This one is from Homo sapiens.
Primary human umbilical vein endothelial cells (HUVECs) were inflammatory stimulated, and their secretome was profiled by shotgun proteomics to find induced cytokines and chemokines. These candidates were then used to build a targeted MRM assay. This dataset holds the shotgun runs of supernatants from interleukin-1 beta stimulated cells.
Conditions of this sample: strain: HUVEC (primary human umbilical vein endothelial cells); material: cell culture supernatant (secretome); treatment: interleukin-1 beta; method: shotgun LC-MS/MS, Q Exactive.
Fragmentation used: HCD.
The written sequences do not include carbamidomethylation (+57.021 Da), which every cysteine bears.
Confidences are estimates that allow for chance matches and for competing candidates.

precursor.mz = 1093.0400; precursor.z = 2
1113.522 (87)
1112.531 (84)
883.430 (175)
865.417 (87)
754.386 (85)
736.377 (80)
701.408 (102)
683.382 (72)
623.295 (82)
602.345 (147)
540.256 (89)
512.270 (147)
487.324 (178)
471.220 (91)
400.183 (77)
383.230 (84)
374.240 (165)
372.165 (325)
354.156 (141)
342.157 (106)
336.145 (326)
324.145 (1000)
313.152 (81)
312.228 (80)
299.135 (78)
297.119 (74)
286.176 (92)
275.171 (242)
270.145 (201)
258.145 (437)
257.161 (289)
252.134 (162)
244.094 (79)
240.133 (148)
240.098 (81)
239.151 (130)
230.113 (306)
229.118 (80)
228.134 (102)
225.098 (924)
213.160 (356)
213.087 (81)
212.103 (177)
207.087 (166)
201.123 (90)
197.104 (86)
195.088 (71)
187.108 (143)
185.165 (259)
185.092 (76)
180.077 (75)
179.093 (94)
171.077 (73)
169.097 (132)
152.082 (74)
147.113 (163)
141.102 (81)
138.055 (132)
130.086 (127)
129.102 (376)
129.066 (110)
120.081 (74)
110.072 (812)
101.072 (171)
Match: HSFPATLETQEQDVDLVQK
Match confidence: high
Mass error: -2.0 ppm
Explained intensity: 69%
Bond coverage: 11 of 18
Protein match: Interstitial collagenase (MMP1, P03956)
Protein's organism: Homo sapiens
Order taken from the database: H1-S2, P4-A5, T6-L7, T9-Q10, E11-V14
Marked peaks:
1113.522 (87) (unknown)
1112.531 (84) (b10)
883.430 (175) (b8)
865.417 (87) (b8-H2O)
754.386 (85) (b7)
736.377 (80) (b7-H2O)
701.408 (102) (unknown)
683.382 (72) (unknown)
623.295 (82) (b6-H2O)
602.345 (147) (y5)
540.256 (89) (b5)
512.270 (147) (internal-PATLE)
487.324 (178) (y4)
471.220 (91) (unknown)
400.183 (77) (unknown)
383.230 (84) (internal-PATL)
374.240 (165) (y3)
372.165 (325) (b3)
354.156 (141) (b3-H2O)
342.157 (106) (unknown)
336.145 (326) (unknown)
324.145 (1000) (unknown)
313.152 (81) (unknown)
312.228 (80) (unknown)
299.135 (78) (unknown)
297.119 (74) (unknown)
286.176 (92) (internal-ATL)
275.171 (242) (y2)
270.145 (201) (internal-PAT)
258.145 (437) (y2-NH3)
257.161 (289) (y2-H2O)
252.134 (162) (internal-PAT-H2O)
244.094 (79) (internal-QD)
240.133 (148) (unknown)
240.098 (81) (unknown)
239.151 (130) (unknown)
230.113 (306) (internal-TQ)
229.118 (80) (internal-DL)
228.134 (102) (internal-VQ)
225.098 (924) (b2)
213.160 (356) (internal-LV)
213.087 (81) (unknown)
212.103 (177) (internal-TQ-H2O)
207.087 (166) (b2-H2O)
201.123 (90) (internal-DL-CO)
197.104 (86) (a2)
195.088 (71) (unknown)
187.108 (143) (unknown)
185.165 (259) (internal-LV-CO)
185.092 (76) (unknown)
180.077 (75) (unknown)
179.093 (94) (unknown)
171.077 (73) (unknown)
169.097 (132) (internal-PA)
152.082 (74) (unknown)
147.113 (163) (y1)
141.102 (81) (internal-PA-CO)
138.055 (132) (unknown)
130.086 (127) (y1-NH3)
129.102 (376) (y1-H2O)
129.066 (110) (unknown)
120.081 (74) (imm. F)
110.072 (812) (imm. H)
101.072 (171) (imm. Q)